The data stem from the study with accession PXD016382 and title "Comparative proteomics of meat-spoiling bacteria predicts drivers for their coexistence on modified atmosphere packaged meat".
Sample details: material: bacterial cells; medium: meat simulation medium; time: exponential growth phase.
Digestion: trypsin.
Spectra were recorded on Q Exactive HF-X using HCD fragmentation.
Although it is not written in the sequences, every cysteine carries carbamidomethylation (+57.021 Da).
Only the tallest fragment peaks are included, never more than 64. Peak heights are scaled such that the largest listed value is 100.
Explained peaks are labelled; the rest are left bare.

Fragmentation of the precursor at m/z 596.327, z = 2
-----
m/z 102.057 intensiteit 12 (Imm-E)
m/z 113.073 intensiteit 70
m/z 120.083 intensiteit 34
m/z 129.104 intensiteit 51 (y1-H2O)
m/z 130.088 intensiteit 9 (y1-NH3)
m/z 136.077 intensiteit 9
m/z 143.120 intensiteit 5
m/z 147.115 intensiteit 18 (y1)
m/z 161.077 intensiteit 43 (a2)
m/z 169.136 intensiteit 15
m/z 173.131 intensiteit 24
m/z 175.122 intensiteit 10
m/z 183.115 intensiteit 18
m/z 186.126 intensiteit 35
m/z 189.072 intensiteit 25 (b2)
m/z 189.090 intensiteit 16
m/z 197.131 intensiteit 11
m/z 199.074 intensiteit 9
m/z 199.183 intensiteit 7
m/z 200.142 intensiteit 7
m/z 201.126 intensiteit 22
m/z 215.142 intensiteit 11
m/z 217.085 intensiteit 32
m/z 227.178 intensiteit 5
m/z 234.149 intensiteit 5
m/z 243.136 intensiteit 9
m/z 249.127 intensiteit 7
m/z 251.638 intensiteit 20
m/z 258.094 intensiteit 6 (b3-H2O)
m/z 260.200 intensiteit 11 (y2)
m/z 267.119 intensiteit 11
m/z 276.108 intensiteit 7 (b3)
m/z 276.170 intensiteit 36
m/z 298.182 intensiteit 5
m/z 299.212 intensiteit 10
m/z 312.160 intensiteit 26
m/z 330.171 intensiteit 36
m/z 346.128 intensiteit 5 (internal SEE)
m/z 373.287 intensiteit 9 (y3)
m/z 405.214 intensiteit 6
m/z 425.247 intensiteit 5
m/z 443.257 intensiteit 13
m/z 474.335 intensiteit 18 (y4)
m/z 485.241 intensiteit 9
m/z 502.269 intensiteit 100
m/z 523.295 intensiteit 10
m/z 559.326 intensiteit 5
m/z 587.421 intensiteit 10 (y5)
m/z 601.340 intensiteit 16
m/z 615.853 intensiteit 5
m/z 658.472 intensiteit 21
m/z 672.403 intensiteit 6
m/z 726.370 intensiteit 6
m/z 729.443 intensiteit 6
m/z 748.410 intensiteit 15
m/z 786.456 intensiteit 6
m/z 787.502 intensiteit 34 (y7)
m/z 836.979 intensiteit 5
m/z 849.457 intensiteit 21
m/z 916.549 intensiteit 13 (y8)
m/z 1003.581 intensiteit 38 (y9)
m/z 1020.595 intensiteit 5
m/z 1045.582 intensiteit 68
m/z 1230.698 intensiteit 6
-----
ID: GMSEEALTLIK
Estimated probability: 0.99
Modifications: none; Molecular formula: C51H90N12O18S; Monoisotopic mass: 1190.6217 Da; Intensity explained: 27%; Backbone bonds with an ion: 8 of 10; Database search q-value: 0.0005; Species: Carnobacterium divergens; Observed mass: 1190.639 Da